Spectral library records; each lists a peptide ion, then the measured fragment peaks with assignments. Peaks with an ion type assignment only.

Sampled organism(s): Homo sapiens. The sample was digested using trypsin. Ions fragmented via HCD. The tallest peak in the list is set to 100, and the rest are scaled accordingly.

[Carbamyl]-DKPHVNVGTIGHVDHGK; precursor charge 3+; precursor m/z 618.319
129.1025   100 y1-H2O; 130.0866   9 y1-NH3; 147.1131   11 y1; 186.1234   12 y2-H2O; 204.1343   21 y2; 323.1821   6 y3-H2O
334.1876   9 internal-PHV; 341.1927   42 y3; 346.6775   11 y6²⁺; 352.1601   7 internal-HVD; 367.6821   5 b6²⁺; 375.1880   11 y7²⁺
409.1806   9 internal-GHVD; 448.2308   9 internal-PHVN; 456.2199   20 y4; 521.2459   7 b4; 537.2818   5 y5-H2O; 555.2888   18 y5
692.3473   13 y6; 731.3606   8 y7-H2O; 735.3784   8 y14²⁺; 749.3682   35 y7; 783.9052   10 y15²⁺; 784.4130   11 y15²⁺ iso1
862.4557   12 y8; 963.4926   6 y9; 973.4852   5 b9-H2O; 991.4960   7 b9; 1020.5244   16 y10; 1233.6323   6 y12
1234.6284   6 y12 iso1; 1332.7047   5 y13
Certainty: very high, 99%

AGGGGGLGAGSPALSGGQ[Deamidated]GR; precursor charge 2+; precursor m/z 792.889
101.0714   13 a2; 175.1189   41 y1; 228.1343   9 internal-GGL; 232.1403   26 y2; 256.1293   10 internal-SPA; 339.1406   17 b6-H2O
357.1516   17 b6; 442.2405   39 a7; 452.2237   21 b7-H2O; 470.2374   11 b7; 475.2253   19 y5; 509.2473   22 b8-H2O
562.2582   32 y6; 580.2845   15 b9-H2O; 675.3408   14 y7; 724.3397   9 b11-H2O; 843.4290   84 y9; 930.4568   23 y10
987.4868   77 y11; 1058.5203   33 y12; 1115.5424   100 y13
Certainty: very high, 99%

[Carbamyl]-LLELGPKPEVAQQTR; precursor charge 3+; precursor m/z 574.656
127.0866   13 internal-GP-CO; 129.1025   100 a1; 143.1171   8 internal-LG-CO; 155.0817   12 internal-GP; 157.0973   29 b1; 158.0911   2 y1-NH3
171.1127   3 internal-LG; 175.1193   17 y1; 215.1389   4 internal-LE-CO; 226.1549   26 internal-PK; 242.1866   8 a2; 243.1336   10 internal-LE
270.1805   21 b2; 283.1764   13 internal-GPK; 399.2258   9 b3; 404.2278   2 y3; 464.7473   3 y8²⁺; 532.2891   4 y4
603.3242   7 y5; 605.8324   10 y11²⁺; 662.3732   15 y12²⁺; 702.3948   7 y6; 717.8847   2 y13-H2O²⁺; 726.8944   10 y13²⁺
783.4344   4 y14²⁺; 831.4307   3 y7; 911.4561   2 y8-NH3; 928.4831   59 y8
Certainty: very high, 99%